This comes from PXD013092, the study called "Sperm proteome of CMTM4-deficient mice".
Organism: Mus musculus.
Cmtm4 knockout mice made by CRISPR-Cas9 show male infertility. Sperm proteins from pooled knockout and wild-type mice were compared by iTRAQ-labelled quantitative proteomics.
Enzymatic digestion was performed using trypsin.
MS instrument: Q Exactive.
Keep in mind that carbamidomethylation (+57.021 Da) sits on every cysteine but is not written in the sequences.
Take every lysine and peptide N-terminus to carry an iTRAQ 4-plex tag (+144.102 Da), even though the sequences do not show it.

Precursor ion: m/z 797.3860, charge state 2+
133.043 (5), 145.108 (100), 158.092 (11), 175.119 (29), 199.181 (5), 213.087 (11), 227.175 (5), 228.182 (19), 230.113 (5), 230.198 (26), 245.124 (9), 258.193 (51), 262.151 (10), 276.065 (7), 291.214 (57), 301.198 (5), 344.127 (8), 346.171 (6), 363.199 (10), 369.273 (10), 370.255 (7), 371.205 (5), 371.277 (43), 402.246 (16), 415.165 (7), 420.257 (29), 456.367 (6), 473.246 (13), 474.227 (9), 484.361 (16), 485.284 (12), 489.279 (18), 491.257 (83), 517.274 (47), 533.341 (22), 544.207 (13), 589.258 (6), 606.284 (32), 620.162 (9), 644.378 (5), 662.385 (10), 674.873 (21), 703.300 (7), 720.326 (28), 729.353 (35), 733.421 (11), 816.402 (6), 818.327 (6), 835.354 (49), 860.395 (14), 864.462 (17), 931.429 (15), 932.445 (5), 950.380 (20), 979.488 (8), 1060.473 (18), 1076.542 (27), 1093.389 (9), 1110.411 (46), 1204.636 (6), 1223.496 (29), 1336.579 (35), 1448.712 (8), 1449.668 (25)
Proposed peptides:
1. ILICDN(deam)NDQTSR [0.95]
Mods: deamidation on N6
Elemental formula: C61[13C]3H108N19[15N]O25S
Theoretical neutral mass: 1592.7586 Da
Precursor mass error: -0.7 ppm
Share of listed intensity explained: 58%
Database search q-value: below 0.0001
Protein match: CUB and zona pellucida-like domain-containing protein 1 (Cuzd1, P70412)
Protein positions: 500-511
Measured neutral mass: 1592.757 Da
Order not fixed by the main ion series: none
Ion assignments:
133.043 5 imm(C(cam))
145.108 100 whole tag
158.092 11 y1-17
175.119 29 y1
199.181 5 internal LI-28
213.087 11 ?
227.175 5 internal LI
228.182 19 ?
230.113 5 internal QT
230.198 26 a1
245.124 9 y2-17
258.193 51 b1
262.151 10 y2
276.065 7 internal CD
291.214 57 ?
301.198 5 ?
344.127 8 ?
346.171 6 y3-17
363.199 10 y3
369.273 10 ?
370.255 7 ?
371.205 5 ?
371.277 43 b2
402.246 16 ?
415.165 7 ?
420.257 29 ?
456.367 6 a3
473.246 13 y4-18
474.227 9 y4-17
484.361 16 b3
485.284 12 ?
489.279 18 ?
491.257 83 y4
517.274 47 ?
533.341 22 ?
544.207 13 ?
589.258 6 y5-17
606.284 32 y5
620.162 9 ?
644.378 5 ?
662.385 10 ?
674.873 21 ?
703.300 7 y6-17
720.326 28 y6
729.353 35 ?
733.421 11 ?
816.402 6 ?
818.327 6 y7-17
835.354 49 y7
860.395 14 ?
864.462 17 ?
931.429 15 ?
932.445 5 ?
950.380 20 y8
979.488 8 ?
1060.473 18 ?
1076.542 27 ?
1093.389 9 y9-17
1110.411 46 y9
1204.636 6 ?
1223.496 29 y10
1336.579 35 y11
1448.712 8 ?
1449.668 25 ?